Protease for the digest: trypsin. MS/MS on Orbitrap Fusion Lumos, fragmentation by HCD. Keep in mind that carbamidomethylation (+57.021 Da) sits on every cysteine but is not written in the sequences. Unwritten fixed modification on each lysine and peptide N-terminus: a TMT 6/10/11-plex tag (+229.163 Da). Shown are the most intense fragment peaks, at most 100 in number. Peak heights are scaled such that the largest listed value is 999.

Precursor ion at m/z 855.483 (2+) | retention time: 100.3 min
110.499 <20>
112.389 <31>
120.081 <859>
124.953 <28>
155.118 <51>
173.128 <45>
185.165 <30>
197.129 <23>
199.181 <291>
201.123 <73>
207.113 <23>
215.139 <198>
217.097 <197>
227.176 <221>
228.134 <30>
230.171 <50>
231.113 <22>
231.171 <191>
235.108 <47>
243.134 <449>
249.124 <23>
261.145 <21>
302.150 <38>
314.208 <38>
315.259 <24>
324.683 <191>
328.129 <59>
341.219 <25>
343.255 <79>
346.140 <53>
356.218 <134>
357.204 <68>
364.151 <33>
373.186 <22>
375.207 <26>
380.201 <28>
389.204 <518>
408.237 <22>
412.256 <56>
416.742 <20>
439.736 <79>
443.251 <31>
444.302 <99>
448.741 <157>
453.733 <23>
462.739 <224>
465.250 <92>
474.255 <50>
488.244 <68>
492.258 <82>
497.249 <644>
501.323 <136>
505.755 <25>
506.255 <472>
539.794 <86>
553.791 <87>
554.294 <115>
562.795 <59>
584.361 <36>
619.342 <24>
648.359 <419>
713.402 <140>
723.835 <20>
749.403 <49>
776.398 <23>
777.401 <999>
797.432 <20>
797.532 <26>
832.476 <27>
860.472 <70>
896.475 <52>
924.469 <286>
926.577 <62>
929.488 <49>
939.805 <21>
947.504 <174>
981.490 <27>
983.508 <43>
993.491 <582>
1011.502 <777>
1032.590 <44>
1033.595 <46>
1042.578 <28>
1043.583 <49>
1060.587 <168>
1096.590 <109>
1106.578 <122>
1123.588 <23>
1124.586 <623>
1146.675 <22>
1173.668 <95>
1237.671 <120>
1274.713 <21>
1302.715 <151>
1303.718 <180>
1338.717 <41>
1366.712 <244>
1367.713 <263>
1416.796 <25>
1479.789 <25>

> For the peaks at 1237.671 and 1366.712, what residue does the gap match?
The gap equals 129.041 and corresponds to glutamate (E), which has a residue mass of 129.043.

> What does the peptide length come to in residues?
13 residues in total.

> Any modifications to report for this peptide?
Yes, the peptide is modified: oxidation on M4.

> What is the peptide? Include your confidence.
  LTGM[Oxidation]EFSLLELLV	near certain

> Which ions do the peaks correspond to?
mz,ion
120.081,Imm-F
173.128,int SL-28
199.181,int LL-28
201.123,int SL
207.113,int FS-28
215.139,int LE-28
217.097,int FS-18
227.176,int LL
230.171,cleaved tag
231.171,y(2)
235.108,int FS
243.134,int LE
314.208,int SLL
315.259,a(1)
343.255,b(1)
346.140,int EFS-18
356.218,int LLE
364.151,int EFS
443.251,int SLLE
444.302,b(2)
501.323,b(3)
584.361,b(4)-64
648.359,b(4)
713.402,b(5)-64
749.403,a(5)
777.401,b(5)
860.472,b(6)-64
896.475,a(6)
924.469,b(6)
947.504,b(7)-64
983.508,a(7)
993.491,b(7)-18
1011.502,b(7)
1060.587,b(8)-64
1096.590,a(8)
1106.578,b(8)-18
1124.586,b(8)
1173.668,b(9)-64
1237.671,b(9)
1302.715,b(10)-64
1303.718,y(12)-64
1338.717,a(10)
1366.712,b(10)
1367.713,y(12)
1479.789,b(11)

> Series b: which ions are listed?
b1, b2, b3, b4, b5, b6, b7, b8, b9, b10 and b11.